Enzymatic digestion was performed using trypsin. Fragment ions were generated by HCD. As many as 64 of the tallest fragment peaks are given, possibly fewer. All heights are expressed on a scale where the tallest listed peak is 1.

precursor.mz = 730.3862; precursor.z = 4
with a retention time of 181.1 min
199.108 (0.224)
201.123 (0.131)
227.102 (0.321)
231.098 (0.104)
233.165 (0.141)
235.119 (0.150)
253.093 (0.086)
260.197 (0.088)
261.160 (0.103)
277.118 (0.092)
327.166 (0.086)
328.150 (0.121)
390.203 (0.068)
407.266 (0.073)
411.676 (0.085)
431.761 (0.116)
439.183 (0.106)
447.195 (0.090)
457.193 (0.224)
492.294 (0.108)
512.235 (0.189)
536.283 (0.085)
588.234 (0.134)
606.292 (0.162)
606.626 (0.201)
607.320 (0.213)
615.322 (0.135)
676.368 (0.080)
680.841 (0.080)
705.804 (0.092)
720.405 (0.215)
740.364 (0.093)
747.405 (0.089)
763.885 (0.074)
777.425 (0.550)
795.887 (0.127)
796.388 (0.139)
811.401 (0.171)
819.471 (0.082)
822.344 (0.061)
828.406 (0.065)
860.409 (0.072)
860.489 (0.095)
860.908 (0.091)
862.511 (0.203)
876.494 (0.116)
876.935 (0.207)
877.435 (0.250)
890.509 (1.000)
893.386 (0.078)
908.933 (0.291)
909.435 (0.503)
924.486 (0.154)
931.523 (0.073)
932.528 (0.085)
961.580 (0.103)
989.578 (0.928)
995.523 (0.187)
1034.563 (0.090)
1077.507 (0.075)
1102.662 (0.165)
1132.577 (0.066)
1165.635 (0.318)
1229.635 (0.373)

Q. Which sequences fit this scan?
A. AGLLHDIGLVLPETEMPHALAGM[Oxidation]EFLK, 99%

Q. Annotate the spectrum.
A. 260.197 (y2), 407.266 (y3), 740.364 (y6), 811.401 (y7), 924.486 (y8), 995.523 (y9), 1132.577 (y10), 1229.635 (y11), 615.322 (y11^2), 680.841 (y12^2), 795.887 (y14^2), 860.409 (y15^2), 908.933 (y16^2), 606.292 (y16^3), 492.294 (b5), 607.320 (b6), 720.405 (b7), 777.425 (b8), 890.509 (b9), 989.578 (b10), 1102.662 (b11), 676.368 (y6-CH4SO), 747.405 (y7-CH4SO), 860.489 (y8-CH4SO), 931.523 (y9-CH4SO), 1165.635 (y11-CH4SO), 763.885 (y14-CH4SO^2), 828.406 (y15-CH4SO^2), 876.935 (y16-CH4SO^2), 862.511 (a9), 961.580 (a10), 199.108 (internal PE-CO), 227.102 (internal PE), 231.098 (internal ET), 233.165 (internal FL-CO), 235.119 (internal PH), 253.093 (internal HD), 261.160 (internal FL), 277.118 (internal EF), 328.150 (internal PET), 390.203 (internal EFL), 457.193 (internal PETE), 588.234 (internal PETEM), 606.626 (y16^3 iso1), 796.388 (y14^2 iso1), 860.908 (y15^2 iso1), 877.435 (y16-CH4SO^2 iso1), 909.435 (y16^2 iso1), 932.528 (y9-CH4SO iso1)

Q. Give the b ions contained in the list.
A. b5, b6, b7, b8, b9, b10 and b11.

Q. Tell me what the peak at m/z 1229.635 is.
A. m/z 1229.635, ion y11, the last 11 residues (PHALAGMEFLK), charge 1+.

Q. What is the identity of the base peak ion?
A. Peak at m/z 890.509, assigned b9: the first 9 residues (AGLLHDIGL), charge 1+.

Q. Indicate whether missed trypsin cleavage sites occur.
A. There are none.